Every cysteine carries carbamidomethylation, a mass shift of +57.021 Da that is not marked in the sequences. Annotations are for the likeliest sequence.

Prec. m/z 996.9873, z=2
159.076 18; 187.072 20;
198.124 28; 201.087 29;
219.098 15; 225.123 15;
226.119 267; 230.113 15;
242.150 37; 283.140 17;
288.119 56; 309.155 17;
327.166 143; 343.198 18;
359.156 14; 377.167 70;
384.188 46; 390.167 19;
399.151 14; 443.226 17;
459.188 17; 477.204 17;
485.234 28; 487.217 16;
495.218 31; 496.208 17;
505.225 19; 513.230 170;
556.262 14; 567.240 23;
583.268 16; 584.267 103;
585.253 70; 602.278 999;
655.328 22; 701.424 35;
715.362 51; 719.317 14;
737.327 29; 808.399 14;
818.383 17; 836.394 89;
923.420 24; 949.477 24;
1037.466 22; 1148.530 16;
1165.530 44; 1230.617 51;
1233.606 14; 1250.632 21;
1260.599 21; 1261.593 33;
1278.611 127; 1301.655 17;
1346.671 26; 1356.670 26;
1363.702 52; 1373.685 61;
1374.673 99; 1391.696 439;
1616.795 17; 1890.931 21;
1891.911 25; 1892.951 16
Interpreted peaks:
* 219.098 = y2 +EA
* 377.167 = y4 +TG
* 505.225 = y5 +Q
* 602.278 = y6 +P
* 715.362 = y7 +I
* 737.327 = b6
* 836.394 = b7 +V
* 923.420 = b8 +S
* 1037.466 = b9 +N
* 1165.530 = b10 +Q
* 583.268 = b10(2+)
* 1278.611 = b11 +L
* 1391.696 = b12 +I
* 1616.795 = b14 +PQ
* 201.087 = y2-H2O
* 359.156 = y4-H2O
* 487.217 = y5-H2O
* 584.267 = y6-H2O
* 585.253 = y6-NH3
* 226.119 = b2-H2O
* 390.167 = b3-NH3
* 719.317 = b6-H2O
* 818.383 = b7-H2O
* 1260.599 = b11-H2O
* 1261.593 = b11-NH3
* 1373.685 = b12-H2O
* 1374.673 = b12-NH3
* 808.399 = a7
* 1363.702 = a12
* 159.076 = internal-TG
* 187.072 = internal-GE
* 230.113 = internal-QT
* 242.150 = internal-QL
* 288.119 = internal-TGE
* 309.155 = internal-PQT-H2O
* 327.166 = internal-PQT
* 384.188 = internal-PQTG
* 443.226 = internal-SNQL
* 513.230 = internal-PQTGE
Top candidate: KDYGSWVSNQLIPQTGEA [firm]
Elemental formula: C88H133N23O30
Explained intensity: 86%
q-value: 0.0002
Precursor neutral mass: 1991.960 Da
Residues the ladder does not order: K1-W6, T15-G16, E17-A18

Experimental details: Protease for the digest: trypsin. Measurements were performed with Q Exactive HF as the instrument.